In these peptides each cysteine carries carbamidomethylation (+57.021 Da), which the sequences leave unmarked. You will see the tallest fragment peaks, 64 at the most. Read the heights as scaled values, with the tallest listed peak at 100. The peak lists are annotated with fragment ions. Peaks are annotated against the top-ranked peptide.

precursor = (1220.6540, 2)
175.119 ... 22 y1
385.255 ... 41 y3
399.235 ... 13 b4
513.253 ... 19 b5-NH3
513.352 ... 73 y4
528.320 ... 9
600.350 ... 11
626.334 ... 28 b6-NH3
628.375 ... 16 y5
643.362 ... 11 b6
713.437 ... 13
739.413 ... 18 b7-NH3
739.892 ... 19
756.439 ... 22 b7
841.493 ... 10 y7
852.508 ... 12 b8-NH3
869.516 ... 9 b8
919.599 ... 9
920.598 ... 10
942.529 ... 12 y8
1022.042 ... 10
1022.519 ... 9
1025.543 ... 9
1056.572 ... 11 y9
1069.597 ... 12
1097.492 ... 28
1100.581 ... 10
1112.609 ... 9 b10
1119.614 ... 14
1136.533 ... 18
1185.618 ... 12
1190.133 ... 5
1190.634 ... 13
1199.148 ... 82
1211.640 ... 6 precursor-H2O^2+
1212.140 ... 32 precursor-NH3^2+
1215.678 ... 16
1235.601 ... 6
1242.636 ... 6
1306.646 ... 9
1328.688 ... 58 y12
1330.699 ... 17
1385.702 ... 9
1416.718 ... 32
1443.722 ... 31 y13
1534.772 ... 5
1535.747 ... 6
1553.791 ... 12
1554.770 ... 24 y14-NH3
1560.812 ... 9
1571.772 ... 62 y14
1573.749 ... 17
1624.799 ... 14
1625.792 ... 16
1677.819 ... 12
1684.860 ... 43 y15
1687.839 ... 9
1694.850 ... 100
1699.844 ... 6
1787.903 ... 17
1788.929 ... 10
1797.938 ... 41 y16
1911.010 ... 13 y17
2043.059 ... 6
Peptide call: [Carbamyl]-AGVKMILIQDGSQNTNVDKPLR (confidence 0.95)
Modifications: carbamylation on the N-terminus
Calculated monoisotopic mass: 2439.2904 Da
Mass error: +1.3 ppm
Explained intensity: 50%
Bond coverage: 14 of 21
Species: Homo sapiens

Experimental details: The sample material stems from Homo sapiens. Conditions of this sample: strain: LoVo. Digest: trypsin. Fragmentation was carried out by HCD.